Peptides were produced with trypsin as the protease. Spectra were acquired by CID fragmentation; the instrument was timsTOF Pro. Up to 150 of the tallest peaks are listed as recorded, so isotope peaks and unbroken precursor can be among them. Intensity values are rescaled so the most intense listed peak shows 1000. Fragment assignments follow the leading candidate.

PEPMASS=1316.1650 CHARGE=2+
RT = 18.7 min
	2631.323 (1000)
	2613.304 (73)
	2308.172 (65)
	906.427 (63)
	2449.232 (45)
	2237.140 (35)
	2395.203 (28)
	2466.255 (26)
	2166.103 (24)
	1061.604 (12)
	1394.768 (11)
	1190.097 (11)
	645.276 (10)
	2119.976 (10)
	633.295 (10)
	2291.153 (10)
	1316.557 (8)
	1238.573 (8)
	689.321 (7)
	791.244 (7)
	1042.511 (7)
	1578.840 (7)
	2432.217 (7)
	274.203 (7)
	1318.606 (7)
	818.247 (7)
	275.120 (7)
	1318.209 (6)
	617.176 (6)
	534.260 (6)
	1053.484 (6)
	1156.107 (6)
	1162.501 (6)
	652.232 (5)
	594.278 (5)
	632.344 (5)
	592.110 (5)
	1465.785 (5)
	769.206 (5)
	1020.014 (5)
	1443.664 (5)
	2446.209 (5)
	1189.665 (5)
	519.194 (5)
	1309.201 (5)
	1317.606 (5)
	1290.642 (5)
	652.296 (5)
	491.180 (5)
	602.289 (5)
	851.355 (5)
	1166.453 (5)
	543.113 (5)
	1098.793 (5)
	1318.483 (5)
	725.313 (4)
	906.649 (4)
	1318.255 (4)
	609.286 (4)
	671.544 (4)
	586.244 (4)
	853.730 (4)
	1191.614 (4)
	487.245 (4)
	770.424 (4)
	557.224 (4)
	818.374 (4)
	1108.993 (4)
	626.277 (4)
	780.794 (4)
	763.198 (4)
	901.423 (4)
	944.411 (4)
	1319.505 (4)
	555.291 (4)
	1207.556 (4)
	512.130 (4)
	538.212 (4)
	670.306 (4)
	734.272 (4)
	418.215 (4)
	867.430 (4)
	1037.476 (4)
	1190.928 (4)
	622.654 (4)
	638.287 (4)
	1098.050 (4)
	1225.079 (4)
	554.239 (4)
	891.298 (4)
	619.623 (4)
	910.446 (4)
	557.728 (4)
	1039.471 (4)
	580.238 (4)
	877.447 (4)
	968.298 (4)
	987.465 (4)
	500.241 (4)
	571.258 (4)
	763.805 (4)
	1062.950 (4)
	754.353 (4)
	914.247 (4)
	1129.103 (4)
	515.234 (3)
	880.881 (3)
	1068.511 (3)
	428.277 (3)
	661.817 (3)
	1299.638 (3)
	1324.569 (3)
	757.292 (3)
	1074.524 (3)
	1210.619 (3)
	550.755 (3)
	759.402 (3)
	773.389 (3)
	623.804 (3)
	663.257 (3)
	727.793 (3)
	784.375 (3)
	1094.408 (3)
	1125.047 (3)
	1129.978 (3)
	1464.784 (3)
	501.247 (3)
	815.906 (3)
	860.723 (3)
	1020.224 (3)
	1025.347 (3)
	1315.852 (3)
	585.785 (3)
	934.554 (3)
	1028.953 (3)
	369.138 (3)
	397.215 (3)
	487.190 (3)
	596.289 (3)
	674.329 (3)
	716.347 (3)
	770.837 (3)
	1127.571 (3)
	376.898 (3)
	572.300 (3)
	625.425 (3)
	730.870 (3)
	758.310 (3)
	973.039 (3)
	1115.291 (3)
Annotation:
y9 906.427
y10 +F 1053.484
y12 +AN 1238.573
y21 2119.976
b6 625.425
b10 1061.604
b12 +GA 1189.665
b15 +GFA 1464.784
b16 +N 1578.840
b21 2166.103
b22 +A 2237.140
b23 +A 2308.172
b24 +S 2395.203
b25 +A 2466.255
b23-NH3 2291.153
b25-NH3 2449.232
precursor 2631.323
b15 isotope 1465.785
Putative peptide: VLLSVLGNHQGAGFANFPSQQAASAF (prob. 90%)
Chemical formula: C119H179N33O35; Calculated monoisotopic mass: 2630.3241 Da; Error: -3.3 ppm; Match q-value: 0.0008; Specificity: one end was not made by the enzyme